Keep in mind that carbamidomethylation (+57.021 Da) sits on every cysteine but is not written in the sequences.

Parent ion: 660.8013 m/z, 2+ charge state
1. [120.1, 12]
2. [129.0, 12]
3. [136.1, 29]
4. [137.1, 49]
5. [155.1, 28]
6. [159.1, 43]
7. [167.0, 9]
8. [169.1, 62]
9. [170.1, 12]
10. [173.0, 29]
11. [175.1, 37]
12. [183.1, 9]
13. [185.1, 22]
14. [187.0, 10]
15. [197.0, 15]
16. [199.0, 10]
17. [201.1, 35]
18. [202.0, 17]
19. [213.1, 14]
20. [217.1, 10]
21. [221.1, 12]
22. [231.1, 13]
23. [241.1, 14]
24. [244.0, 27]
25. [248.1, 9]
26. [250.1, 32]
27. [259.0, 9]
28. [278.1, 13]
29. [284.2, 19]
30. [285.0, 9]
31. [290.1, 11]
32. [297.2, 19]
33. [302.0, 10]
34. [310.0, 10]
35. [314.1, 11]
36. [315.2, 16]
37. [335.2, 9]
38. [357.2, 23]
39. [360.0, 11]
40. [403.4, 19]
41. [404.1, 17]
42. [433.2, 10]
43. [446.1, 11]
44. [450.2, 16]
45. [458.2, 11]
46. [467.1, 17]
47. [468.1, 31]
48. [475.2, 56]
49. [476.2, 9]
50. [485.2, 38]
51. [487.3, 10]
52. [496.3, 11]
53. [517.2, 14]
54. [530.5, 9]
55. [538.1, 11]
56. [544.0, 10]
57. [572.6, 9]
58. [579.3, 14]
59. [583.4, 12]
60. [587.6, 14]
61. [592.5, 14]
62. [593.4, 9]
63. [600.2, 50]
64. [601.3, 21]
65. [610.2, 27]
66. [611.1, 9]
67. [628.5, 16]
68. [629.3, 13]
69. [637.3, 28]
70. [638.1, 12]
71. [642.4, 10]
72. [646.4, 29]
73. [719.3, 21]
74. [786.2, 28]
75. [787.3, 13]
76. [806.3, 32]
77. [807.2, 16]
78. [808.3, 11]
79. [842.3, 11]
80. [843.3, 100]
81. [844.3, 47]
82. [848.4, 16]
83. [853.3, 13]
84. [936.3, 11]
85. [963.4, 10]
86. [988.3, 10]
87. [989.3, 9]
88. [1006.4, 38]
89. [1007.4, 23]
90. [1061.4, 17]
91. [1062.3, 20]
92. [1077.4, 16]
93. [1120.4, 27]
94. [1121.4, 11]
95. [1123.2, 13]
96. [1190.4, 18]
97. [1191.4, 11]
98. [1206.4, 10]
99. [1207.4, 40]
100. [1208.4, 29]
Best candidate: ISNYGWDQSDK(+8) - near certain, 99%
Formula: C51[13C]6H81N13[15N]2O21 | Intensity explained: 41% | Bond coverage: 9 of 10 | Protein match: Calcyclin-binding protein (CACYBP, Q9HB71) | Residues: 75-85 | Stretches of unproven order: S9-D10
Peak labels: 136.1 [immonium Y] | 137.1 [y1-H2O] | 155.1 [y1] | 159.1 [immonium W] | 173.0 [a2] | 183.1 [b2-H2O] | 201.1 [b2] | 297.2 [b3-H2O] | 315.2 [b3] | 357.2 [y3] | 450.2 [a4] | 485.2 [y4] | 517.2 [b5-H2O] | 600.2 [y5] | 601.3 [y5+i] | 786.2 [y6] | 787.3 [y6+i] | 843.3 [y7] | 844.3 [y7+i] | 1006.4 [y8] | 1007.4 [y8+i] | 1120.4 [y9] | 1121.4 [y9+i] | 1190.4 [y10-NH3] | 1191.4 [y10-NH3+i] | 1207.4 [y10] | 1208.4 [y10+i]

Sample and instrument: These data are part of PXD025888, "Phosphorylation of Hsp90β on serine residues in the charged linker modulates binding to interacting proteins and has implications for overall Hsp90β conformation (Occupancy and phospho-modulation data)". Species: Homo sapiens. Mass spectrometer: Orbitrap Fusion. The fragment scans are low resolution (about ±0.5 m/z).